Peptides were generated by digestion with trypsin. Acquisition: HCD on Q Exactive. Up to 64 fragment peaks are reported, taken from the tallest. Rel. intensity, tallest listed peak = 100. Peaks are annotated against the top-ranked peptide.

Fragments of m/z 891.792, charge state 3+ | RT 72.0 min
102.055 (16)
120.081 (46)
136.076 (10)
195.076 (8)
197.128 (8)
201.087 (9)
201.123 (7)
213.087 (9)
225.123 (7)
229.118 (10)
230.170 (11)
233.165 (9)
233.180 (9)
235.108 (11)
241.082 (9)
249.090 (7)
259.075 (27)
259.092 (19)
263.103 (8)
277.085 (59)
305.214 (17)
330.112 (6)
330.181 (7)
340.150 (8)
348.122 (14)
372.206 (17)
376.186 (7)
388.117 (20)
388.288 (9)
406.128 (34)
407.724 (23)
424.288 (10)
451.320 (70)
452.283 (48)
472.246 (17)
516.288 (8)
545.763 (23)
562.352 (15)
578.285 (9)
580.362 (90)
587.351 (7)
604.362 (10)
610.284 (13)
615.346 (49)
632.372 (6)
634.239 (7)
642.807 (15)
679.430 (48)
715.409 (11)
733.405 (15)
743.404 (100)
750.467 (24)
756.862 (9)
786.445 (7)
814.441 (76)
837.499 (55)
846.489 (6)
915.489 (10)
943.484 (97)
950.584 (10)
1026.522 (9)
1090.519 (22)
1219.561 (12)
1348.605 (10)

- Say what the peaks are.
  451.320	y1
580.362	y2
679.430	y3
750.467	y4
837.499	y5
950.584	y6
452.283	b1
615.346	b2
743.404	b3
814.441	b4
943.484	b5
1090.519	b6
1219.561	b7
1348.605	b8
562.352	y2-H2O
1026.522	b6-CH4SO
424.288	a1
587.351	a2
715.409	a3
786.445	a4
915.489	a5
201.087	int AE
201.123	int IS
229.118	int LD
235.108	int DF-CO
241.082	int EE-H2O
249.090	int EM(ox)-CO
259.075	int EM(ox)-H2O
259.092	int EE
263.103	int DF
277.085	int EM(ox)
330.112	int AEM(ox)-H2O
348.122	int AEM(ox)
376.186	int LDF
388.117	int EM(ox)E-H2O
406.128	int EM(ox)E
102.055	immonium E
120.081	immonium F
136.076	immonium Y
305.214	tag ion

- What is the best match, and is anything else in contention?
  1. (tmtpro)-FYQAEM(ox)EELDFISAVEK(tmtpro) [99%]

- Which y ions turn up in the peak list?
  y1, y2, y3, y4, y5 and y6.